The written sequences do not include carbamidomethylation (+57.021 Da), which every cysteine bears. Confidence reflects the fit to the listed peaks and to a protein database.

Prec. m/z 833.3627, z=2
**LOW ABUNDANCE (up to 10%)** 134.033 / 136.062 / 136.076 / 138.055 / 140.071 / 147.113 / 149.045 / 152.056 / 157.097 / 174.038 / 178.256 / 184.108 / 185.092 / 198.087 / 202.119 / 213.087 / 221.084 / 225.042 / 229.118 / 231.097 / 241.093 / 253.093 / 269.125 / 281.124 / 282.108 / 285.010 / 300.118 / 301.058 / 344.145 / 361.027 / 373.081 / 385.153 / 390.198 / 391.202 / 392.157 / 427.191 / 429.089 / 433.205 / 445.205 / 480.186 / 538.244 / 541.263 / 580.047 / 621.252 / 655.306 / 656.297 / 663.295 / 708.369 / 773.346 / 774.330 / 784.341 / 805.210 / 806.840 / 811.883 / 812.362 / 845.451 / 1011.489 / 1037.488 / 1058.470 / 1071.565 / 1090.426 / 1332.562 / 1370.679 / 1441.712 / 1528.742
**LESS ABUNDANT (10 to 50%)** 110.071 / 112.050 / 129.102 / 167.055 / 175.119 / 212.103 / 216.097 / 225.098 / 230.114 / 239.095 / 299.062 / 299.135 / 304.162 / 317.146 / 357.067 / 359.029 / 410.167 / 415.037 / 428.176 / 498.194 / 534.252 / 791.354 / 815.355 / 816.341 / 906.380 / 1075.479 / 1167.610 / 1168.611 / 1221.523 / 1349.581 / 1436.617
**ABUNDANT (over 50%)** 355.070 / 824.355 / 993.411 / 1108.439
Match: QTSQLDSDQETEER (prob. 99%)
Elemental formula: C64H104N20O32; Cleavages seen: 12 of 13; Protein's organism: Mus musculus; Precursor neutral mass: 1664.711 Da
Peaks accounted for: y1 (175.119) | SQ-H2O internal (198.087) | a2 (202.119) | b2-H2O (212.103) | b2-NH3 (213.087) | SQ internal (216.097) | LD internal (229.118) | b2 (230.114) | ET internal (231.097) | b3-H2O (299.135) | b3-NH3 (300.118) | y2 (304.162) | b3 (317.146) | b4-H2O (427.191) | b4-NH3 (428.176) | y3 (433.205) | b4 (445.205) | y4 (534.252) | b5-NH3 (541.263) | b6-H2O (655.306) | y5 (663.295) | y6-H2O (773.346) | y6-NH3 (774.330) | y6 (791.354) | parent-H2O²⁺ (824.355) | y7 (906.380) | y8 (993.411) | y9-H2O (1090.426) | y9 (1108.439) | y10 (1221.523) | y11-NH3 (1332.562) | y11 (1349.581) | y12 (1436.617)

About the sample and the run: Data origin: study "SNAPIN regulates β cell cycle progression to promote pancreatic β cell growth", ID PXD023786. Taxon: Mus musculus. Recorded for this sample: strain: Min6; material: pancreatic beta cell line cells; treatment: anti-Flag pull-down; extract: Flag immunoprecipitation eluate. For digestion, trypsin was used. Fragmentation: HCD; instrument: Orbitrap Fusion Lumos.